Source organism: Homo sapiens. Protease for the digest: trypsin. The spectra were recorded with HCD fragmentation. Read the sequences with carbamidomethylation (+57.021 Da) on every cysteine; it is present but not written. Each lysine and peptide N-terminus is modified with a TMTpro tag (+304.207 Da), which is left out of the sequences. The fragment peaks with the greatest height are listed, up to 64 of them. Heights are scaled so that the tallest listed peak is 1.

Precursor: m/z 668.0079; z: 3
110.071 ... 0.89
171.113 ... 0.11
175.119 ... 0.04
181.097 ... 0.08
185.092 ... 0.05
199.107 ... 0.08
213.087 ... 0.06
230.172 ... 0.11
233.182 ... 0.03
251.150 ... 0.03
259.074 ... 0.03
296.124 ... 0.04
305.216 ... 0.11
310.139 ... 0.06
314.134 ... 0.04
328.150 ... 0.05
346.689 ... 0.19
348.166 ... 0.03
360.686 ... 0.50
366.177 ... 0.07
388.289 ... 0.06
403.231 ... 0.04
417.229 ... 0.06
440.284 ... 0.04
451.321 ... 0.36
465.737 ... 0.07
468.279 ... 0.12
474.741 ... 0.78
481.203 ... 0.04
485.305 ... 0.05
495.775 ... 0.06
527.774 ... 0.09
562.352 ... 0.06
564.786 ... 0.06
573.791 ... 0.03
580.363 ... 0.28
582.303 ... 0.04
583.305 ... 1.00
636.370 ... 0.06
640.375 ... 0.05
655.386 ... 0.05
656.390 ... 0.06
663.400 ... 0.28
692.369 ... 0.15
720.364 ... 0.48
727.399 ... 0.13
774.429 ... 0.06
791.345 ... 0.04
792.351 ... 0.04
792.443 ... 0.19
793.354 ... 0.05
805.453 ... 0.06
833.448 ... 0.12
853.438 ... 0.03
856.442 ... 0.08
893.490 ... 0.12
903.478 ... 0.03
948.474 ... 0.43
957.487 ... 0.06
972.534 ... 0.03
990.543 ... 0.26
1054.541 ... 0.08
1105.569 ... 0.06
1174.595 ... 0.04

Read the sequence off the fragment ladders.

The precursor ion (m/z 668.0079, charge 3+) has a neutral mass of 2001.002 Da.

From the C-terminus, the y series, with water plus one proton (19.018) as its origin:
y1 451.321: +432.303 = K(+304.21)
y2 580.363: +129.042 = E
y3 727.399: +147.036 = M(+15.99)
y4 856.442: +129.043 = E
y5 957.487: +101.045 = T
y6 1054.541: +97.054 = P
Last y ion to whole peptide (MH+): 947.47 = an unresolved gap

b series, N-terminal residue first, counted from a proton (1.007):
b1 468.279: +467.272 = Y with the terminal +304.21
b2 583.305: +115.026 = D
b3 720.364: +137.059 = H
b4 833.448: +113.084 = L/I
b5 948.474: +115.026 = D

Calculated mass 2001.001 Da; matched peptide YDHLDPTEM(+15.99)EK. The mass differences alone cannot distinguish L from I.

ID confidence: almost certain
Fragment ions:
y1: 451.321
y2: 580.363
y3: 727.399
y4: 856.442
y5: 957.487
y6: 1054.541
y6^2+: 527.774
b1: 468.279
b2: 583.305
b3: 720.364
b3^2+: 360.686
b4: 833.448
b4^2+: 417.229
b5: 948.474
b5^2+: 474.741
b7^2+: 573.791
y2-H2O: 562.352
y3-CH4SO: 663.400
y4-CH4SO: 792.443
y5-CH4SO: 893.490
y6-CH4SO: 990.543
y6-CH4SO^2+: 495.775
y7-CH4SO: 1105.569
b5-H2O^2+: 465.737
b7-H2O^2+: 564.786
a1: 440.284
a3: 692.369
a4: 805.453
PT-CO internal: 171.113
PT-H2O internal: 181.097
DP-CO internal: 185.092
PT internal: 199.107
DP internal: 213.087
HL internal: 251.150
DPT-H2O internal: 296.124
PTE-H2O internal: 310.139
DPT internal: 314.134
PTE internal: 328.150
DHL internal: 366.177
DHLD internal: 481.203
imm. H: 110.071
cleaved tag: 305.216